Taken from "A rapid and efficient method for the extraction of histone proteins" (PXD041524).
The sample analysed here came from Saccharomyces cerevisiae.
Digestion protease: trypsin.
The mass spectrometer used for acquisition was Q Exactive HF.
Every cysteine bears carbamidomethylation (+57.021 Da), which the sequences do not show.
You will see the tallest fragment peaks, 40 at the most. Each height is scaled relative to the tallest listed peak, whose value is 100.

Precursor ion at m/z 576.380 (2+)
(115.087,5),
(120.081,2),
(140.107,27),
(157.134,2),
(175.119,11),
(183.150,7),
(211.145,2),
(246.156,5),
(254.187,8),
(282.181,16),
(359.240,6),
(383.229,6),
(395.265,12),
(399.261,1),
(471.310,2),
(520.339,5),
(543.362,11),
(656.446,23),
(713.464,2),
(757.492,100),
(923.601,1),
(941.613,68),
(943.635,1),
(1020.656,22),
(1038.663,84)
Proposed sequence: LPK(+56.03)TLK(+56.03)LAR (90%)
Modified residues: propionylation on K3 and propionylation on K6
Molecular formula: C54H98N14O13
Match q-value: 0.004
Source protein: Large ribosomal subunit protein uL23 (RPL25, P04456)
Position in protein: 34-42
Neutral mass: 1150.745 Da
Fragment ions: 175.12 [y1], 183.15 [a2], 211.15 [b2], 246.16 [y2], 254.19 [internal PK(+56.03)-CO], 282.18 [internal PK(+56.03)], 359.24 [y3], 383.23 [internal PK(+56.03)T], 395.27 [b3], 399.26 [internal K(+56.03)TL], 471.31 [y7^2], 543.36 [y4], 656.45 [y5], 757.49 [y6], 923.60 [y7-H2O], 941.61 [y7], 1020.66 [y8-H2O], 1038.66 [y8]